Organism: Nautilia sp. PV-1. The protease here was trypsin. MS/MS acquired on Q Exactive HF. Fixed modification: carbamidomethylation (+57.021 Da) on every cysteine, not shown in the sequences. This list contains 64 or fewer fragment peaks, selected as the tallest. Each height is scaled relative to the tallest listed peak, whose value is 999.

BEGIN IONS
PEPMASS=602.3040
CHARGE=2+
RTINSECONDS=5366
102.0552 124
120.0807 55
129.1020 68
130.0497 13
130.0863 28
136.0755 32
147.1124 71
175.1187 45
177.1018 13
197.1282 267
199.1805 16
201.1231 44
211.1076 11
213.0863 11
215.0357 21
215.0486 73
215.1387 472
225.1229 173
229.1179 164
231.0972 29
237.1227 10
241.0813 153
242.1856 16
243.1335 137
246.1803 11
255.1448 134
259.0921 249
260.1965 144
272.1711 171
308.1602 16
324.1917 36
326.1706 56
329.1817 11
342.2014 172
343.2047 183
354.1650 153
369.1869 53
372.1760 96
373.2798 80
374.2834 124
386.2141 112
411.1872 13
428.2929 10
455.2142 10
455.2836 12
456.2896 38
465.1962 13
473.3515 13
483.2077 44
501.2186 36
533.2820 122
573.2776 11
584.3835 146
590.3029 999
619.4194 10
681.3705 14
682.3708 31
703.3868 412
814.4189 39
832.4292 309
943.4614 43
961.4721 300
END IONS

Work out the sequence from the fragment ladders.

Precursor neutral mass is 1202.593 Da (m/z 602.3040, charge state 2+).

y ladder, starting at 19.018 for water plus a proton, read from the C-terminus:
y1 175.1187: +156.1009 = R
y2 272.1711: +97.0524 = P
y3 386.2141: +114.0430 = N
y4 533.2820: +147.0679 = F
y5 590.3029: +57.0209 = G
y6 703.3868: +113.0839 = L/I
y7 832.4292: +129.0424 = E
y8 961.4721: +129.0429 = E
Mass difference, last y ion to MH+: 242.13 = a gap consistent with E + L/I, or K + N

Reading the b ions from the N-terminus, with a proton (1.007) as the start:
b2 243.1335: +242.1262 = a gap consistent with E + L/I, or K + N
b3 372.1760: +129.0425 = E
b4 501.2186: +129.0426 = E

So far the sequence reads <gap 242.1262>EELGFNPR, with masses in place of the unread parts. L = Leu or Ile.

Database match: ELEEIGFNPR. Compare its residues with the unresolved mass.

242.1262 = EL (calculated 242.127)
Calculated mass 1202.593 Da; observed 1202.593 Da.

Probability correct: 99%
Ion assignments: 590.30 = y5 | 215.14 = a2 | 703.39 = y6 | 832.43 = y7 | 961.47 = y8 | 259.09 = EE internal | 225.12 = b2-H2O | 272.17 = y2 | 354.17 = b3-H2O | 241.08 = EE-H2O internal | 243.13 = b2 | 255.14 = y2-NH3 | 102.06 = a1 | 533.28 = y4 | 386.21 = y3 | 372.18 = b3 | 120.08 = F immonium | 369.19 = y3-NH3 | 175.12 = y1 | 483.21 = b4-H2O | 943.46 = y8-H2O | 814.42 = y7-H2O | 501.22 = b4 | 231.10 = EE-CO internal | 573.28 = y5-NH3